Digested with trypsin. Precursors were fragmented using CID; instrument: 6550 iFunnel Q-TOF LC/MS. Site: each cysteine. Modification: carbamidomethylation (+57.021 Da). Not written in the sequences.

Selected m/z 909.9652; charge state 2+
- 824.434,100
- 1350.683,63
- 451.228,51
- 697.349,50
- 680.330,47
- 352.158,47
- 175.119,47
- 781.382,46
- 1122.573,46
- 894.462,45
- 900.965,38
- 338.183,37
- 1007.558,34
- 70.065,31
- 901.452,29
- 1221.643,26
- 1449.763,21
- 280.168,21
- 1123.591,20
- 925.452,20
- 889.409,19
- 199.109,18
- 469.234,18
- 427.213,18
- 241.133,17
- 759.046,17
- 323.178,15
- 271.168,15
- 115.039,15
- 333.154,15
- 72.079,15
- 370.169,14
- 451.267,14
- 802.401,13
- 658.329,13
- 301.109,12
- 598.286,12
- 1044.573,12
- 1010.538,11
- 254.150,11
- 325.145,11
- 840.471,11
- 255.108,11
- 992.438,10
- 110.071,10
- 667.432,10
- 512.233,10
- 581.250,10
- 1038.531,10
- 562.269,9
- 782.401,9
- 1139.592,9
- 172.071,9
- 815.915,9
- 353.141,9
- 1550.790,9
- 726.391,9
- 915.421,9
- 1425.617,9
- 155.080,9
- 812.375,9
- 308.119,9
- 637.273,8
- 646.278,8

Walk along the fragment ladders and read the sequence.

A neutral mass of 1817.916 Da follows from the precursor at m/z 909.9652 with charge 2+.

y ions, from the C-terminus, starting at water plus a proton (19.018):
y1 175.119: +156.101 = R
y2 338.183: +163.064 = Y
y3 451.267: +113.084 = L/I
y5 680.330: +229.063 = possibly D + N (order not shown)
y6 781.382: +101.052 = T
y7 894.462: +113.080 = L/I
y8 1007.558: +113.096 = L/I
y9 1122.573: +115.015 = D
y10 1221.643: +99.070 = V
y11 1350.683: +129.040 = E
y12 1449.763: +99.080 = V
Step from the last y ion to MH+: 369.16 = an unread stretch

b ions: N-terminus first, starting mass one proton (1.007):
b2 172.071: +171.064 = possibly G + N (order not shown)
b4 370.169: +198.098 = possibly P + T (order not shown)
b5 469.234: +99.065 = V
b6 598.286: +129.052 = E
b7 697.349: +99.063 = V
b8 812.375: +115.026 = D
b9 925.452: +113.077 = L/I
b10 1038.531: +113.079 = L/I
b11 1139.592: +101.061 = T

From these steps alone: [171.064 Da][198.098 Da]VEVDLLT[229.063 Da]LYR. L is written for L/I.

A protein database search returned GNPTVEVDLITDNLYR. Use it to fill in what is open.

Gap 171.064 -> GN (171.064)
Gap 198.098 -> PT (198.100)
Gap 229.063 -> DN (229.070)
Whole peptide: calculated 1817.916 Da, measured 1817.916.

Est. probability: 0.99
Peak labels:
175.119	y1
338.183	y2
451.267	y3
680.330	y5
781.382	y6
894.462	y7
1007.558	y8
1122.573	y9
1221.643	y10
1350.683	y11
1449.763	y12
1550.790	y13
824.434	y14²⁺
172.071	b2
370.169	b4
469.234	b5
598.286	b6
697.349	b7
812.375	b8
925.452	b9
1038.531	b10
1139.592	b11
815.915	y14-NH3²⁺
352.158	b4-H2O
353.141	b4-NH3
451.228	b5-H2O
581.250	b6-NH3
241.133	a3
900.965	precursor-H2O²⁺
901.452	precursor-NH3²⁺
199.109	int. PT
70.065	P immonium
72.079	V immonium